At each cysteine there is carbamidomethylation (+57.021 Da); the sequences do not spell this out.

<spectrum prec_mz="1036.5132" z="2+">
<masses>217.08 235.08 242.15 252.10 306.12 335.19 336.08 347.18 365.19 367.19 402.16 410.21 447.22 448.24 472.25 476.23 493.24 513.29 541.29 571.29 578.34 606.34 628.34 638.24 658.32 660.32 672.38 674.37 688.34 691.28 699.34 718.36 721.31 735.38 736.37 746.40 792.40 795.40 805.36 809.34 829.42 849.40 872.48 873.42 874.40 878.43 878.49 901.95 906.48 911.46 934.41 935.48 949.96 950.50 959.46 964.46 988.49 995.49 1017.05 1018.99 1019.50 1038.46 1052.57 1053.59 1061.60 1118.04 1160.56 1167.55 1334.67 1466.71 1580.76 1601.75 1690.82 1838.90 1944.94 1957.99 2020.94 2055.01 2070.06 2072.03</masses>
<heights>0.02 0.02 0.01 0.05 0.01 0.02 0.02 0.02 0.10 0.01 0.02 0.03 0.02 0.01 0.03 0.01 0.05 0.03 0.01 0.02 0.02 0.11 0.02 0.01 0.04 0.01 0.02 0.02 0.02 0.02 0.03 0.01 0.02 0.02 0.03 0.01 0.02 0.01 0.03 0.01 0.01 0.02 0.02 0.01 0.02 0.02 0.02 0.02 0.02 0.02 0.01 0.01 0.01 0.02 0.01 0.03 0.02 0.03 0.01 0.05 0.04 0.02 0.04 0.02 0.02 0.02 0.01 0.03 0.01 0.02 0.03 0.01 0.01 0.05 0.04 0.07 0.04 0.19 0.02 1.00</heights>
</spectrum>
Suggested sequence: NHLQLEGLFFTNGEHTSK
Estimated confidence: 99%
Alternative assignments: none
Modified residues: none
Elemental formula: C92H138N26O29
Calculated mass: 2071.0123 Da
Intensity explained: 58%
Bonds covered: 14 of 17
Species: Homo sapiens
Order not fixed by the main ion series: H2-L3, T11-N12, S17-K18
Peak identities: 235.08 -> b2-NH3, 335.19 -> y3, 347.18 -> b3-H2O, 365.19 -> b3, 402.16 -> int. TNGE, 472.25 -> y4, 476.23 -> b4-NH3, 493.24 -> b4, 606.34 -> b5, 658.32 -> y6, 660.32 -> y12-H2O(2+), 699.34 -> b12-NH3(2+), 718.36 -> b6-NH3, 735.38 -> b6, 736.37 -> b13(2+), 792.40 -> b7, 873.42 -> y8, 901.95 -> y16-H2O(2+), 1052.57 -> b9, 1167.55 -> y10, 1466.71 -> y13, 1690.82 -> y15-NH3, 1838.90 -> b16, 1957.99 -> y17, 2072.03 -> p

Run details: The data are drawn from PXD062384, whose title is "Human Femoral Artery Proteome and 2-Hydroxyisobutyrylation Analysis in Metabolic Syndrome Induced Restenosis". The sample was prepared from Homo sapiens. Digested with trypsin. The experiment used timsTOF Pro as its mass spectrometer. Charge deconvolution was applied to those fragments whose charge was readable.